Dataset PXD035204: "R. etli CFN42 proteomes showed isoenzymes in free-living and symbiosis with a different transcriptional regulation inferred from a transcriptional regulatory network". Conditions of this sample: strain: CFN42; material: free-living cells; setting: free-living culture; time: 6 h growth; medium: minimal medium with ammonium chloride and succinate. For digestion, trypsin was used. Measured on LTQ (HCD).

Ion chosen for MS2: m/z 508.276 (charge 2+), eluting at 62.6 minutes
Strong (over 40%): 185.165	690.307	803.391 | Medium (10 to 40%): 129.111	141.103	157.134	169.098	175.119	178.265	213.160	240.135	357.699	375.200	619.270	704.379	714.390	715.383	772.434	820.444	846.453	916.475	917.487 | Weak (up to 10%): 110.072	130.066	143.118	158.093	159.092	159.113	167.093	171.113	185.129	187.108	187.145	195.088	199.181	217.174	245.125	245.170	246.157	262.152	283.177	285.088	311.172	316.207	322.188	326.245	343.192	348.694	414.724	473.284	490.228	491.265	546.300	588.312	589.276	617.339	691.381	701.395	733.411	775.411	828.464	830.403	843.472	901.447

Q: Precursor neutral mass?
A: 1014.537 Da; that is (m/z − 1.00728) times 2.

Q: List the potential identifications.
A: VLLAEDAER
Probability: 99%
Runners-up: -

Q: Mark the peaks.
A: int LA-CO 157.13, y1-NH3 158.09, y1 175.12, int LA 185.13, a2 185.17, b2 213.16, b3 326.25, y3 375.20, y4 490.23, y5 619.27, y6 690.31, y7 803.39, y8 916.48

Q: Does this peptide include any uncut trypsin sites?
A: Count: 0.

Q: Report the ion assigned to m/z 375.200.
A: m/z 375.200, ion y3, the last 3 residues (AER), charge 1+.